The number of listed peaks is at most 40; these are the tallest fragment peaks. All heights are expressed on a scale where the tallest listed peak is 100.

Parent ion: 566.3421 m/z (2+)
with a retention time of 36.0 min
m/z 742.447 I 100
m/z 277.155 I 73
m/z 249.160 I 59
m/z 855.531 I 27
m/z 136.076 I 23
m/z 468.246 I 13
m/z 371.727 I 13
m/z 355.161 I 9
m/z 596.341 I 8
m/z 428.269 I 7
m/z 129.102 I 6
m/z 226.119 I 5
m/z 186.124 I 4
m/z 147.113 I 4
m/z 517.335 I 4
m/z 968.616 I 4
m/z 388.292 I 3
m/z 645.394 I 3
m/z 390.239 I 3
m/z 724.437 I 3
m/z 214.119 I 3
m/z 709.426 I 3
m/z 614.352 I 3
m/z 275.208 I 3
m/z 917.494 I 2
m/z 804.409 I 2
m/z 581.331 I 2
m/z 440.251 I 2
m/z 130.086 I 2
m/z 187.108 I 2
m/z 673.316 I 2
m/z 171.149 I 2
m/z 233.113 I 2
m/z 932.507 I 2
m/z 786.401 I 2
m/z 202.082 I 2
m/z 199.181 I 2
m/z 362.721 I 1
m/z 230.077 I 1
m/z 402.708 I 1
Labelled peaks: 742.447 y6 | 277.155 b2 | 249.160 a2 | 855.531 y7 | 136.076 imm Y | 468.246 internal IPQE | 371.727 y6++ | 355.161 internal PQE | 596.341 internal PQELK | 428.269 y7++ | 129.102 y1-H2O | 226.119 internal PQ | 147.113 y1 | 517.335 y4 | 968.616 y8 | 388.292 y3 | 645.394 y5 | 390.239 b3 | 724.437 y6-H2O | 275.208 y2 | 130.086 y1-NH3 | 362.721 y6-H2O++
Hits:
1) YLIPQELKK	firm
Modified residues: none
Elemental formula: C54H90N12O14
Calculated monoisotopic mass: 1130.6699 Da
Error: -0.3 ppm
Share of listed intensity explained: 91%
Source protein: Lon protease (lon, A0AA86AM78)
Taxon: Sulfurospirillum multivorans
Neutral mass: 1130.670 Da

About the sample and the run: Species in the dataset: Sulfurospirillum multivorans and Sulfurospirillum cavolei NBRC 109482. Sample conditions: material: cells; extract: crude extract, short SDS gel cleanup. Proteins were cut into peptides with trypsin. Precursors were fragmented using HCD; instrument: Orbitrap Fusion.